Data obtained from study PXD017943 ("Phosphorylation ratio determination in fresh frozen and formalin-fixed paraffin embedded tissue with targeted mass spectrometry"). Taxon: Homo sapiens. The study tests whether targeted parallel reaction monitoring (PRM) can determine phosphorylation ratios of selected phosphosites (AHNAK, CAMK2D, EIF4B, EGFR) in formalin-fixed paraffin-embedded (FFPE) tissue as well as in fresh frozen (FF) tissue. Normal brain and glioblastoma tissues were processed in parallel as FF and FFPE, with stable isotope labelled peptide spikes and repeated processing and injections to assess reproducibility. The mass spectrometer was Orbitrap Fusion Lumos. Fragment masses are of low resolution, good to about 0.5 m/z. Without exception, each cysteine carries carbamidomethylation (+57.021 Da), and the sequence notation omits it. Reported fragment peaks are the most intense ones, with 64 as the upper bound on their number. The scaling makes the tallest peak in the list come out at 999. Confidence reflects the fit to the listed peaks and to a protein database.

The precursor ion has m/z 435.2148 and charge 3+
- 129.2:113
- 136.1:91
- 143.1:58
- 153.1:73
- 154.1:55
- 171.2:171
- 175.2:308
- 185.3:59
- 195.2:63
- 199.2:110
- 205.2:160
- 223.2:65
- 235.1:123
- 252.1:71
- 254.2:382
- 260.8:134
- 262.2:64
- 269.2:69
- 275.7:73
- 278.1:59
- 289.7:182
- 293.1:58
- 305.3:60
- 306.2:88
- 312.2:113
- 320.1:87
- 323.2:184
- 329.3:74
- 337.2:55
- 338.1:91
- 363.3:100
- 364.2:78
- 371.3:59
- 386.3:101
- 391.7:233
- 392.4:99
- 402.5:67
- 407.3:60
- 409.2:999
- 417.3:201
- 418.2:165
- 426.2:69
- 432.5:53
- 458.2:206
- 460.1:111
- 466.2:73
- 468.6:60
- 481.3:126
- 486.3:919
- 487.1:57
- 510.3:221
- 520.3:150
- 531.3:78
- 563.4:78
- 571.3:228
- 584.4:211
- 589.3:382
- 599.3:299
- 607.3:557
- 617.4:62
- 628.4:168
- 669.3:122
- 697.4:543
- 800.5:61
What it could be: {"RPS(+79.97)YLPTPHR": "98%"}
PTMs: phosphorylation on S3
Calculated monoisotopic mass: 1302.6234 Da
Precursor error: -0.7 ppm
Bonds covered: 7 of 9
Protein's organism: Homo sapiens
Order taken from the database: R1-P2, S3-Y4
Assigned peaks:
409.2 → y3
486.3 → b4-H3PO4
607.3 → y5
697.4 → b5
254.2 → b2
175.2 → y1
599.3 → b5-H3PO4
510.3 → y4
584.4 → b4
323.2 → b3-H3PO4
205.2 → y3++
129.2 → a1
312.2 → y2
136.1 → imm. Y
487.1 → b4-H3PO4 13C